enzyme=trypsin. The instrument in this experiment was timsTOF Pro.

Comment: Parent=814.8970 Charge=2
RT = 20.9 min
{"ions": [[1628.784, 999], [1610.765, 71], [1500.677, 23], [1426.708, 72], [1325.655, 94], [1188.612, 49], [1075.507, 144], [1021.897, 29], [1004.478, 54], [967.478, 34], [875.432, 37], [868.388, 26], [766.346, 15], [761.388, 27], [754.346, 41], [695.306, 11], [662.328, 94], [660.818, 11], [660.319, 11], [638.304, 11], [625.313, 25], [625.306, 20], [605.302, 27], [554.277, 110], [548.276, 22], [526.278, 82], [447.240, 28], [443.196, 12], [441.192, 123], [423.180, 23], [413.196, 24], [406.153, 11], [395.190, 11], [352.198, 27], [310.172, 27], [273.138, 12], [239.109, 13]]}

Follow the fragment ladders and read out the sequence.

Since the precursor at m/z 814.8970 has charge 2+, its neutral mass is 1627.779 Da.

y series from the C-terminal end, starting value H2O + H+ (19.018):
y2 310.172: +291.154 = possibly K + Y (order not shown)
y3 447.240: +137.068 = H
y4 548.276: +101.036 = T
y5 605.302: +57.026 = G
y6 662.328: +57.026 = G
y7 761.388: +99.060 = V
y8 875.432: +114.044 = N
y9 1004.478: +129.046 = E
y10 1075.507: +71.029 = A
y12 1325.655: +250.148 = possibly H + L/I (order not shown)
y13 1426.708: +101.053 = T
Gap between the last y ion and the whole peptide (MH+): 202.08 = possibly A + M, or D + S, or T + T (order not shown)

The b ions, taken from the N-terminus, build up from a proton (1.007):
b? 441.192: +440.185 = residues left unassigned
b? 554.277: +113.085 = L/I
b? 625.313: +71.036 = A
b? 754.346: +129.033 = E
b? 868.388: +114.042 = N

b 441.192 plus y 1325.655 differs from the neutral mass plus two protons by 137.05 = H

Sequence with mass gaps: (202.08 Da)THLAENVGGTH(291.154 Da). Read L as L or I.

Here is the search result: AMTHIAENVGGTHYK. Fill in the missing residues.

202.08 Da is AM, whose residues add up to 202.078.
291.154 Da is YK, whose residues add up to 291.158.
Whole peptide: calculated 1627.778 Da, measured 1627.779.

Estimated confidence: 99%
Peak labels: 310.172 = y2+; 352.198 = internal-THI; 413.196 = a4+; 423.180 = b4-H2O+; 441.192 = b4+; 447.240 = y3+; 526.278 = a5+; 548.276 = y4+; 554.277 = b5+; 605.302 = y5+; 625.313 = b6+; 660.319 = b13++; 660.818 = b13++ isotope; 662.328 = y6+; 754.346 = b7+; 761.388 = y7+; 868.388 = b8+; 875.432 = y8+; 967.478 = b9+; 1004.478 = y9+; 1075.507 = y10+; 1188.612 = y11+; 1325.655 = y12+; 1426.708 = y13+; 1628.784 = prec+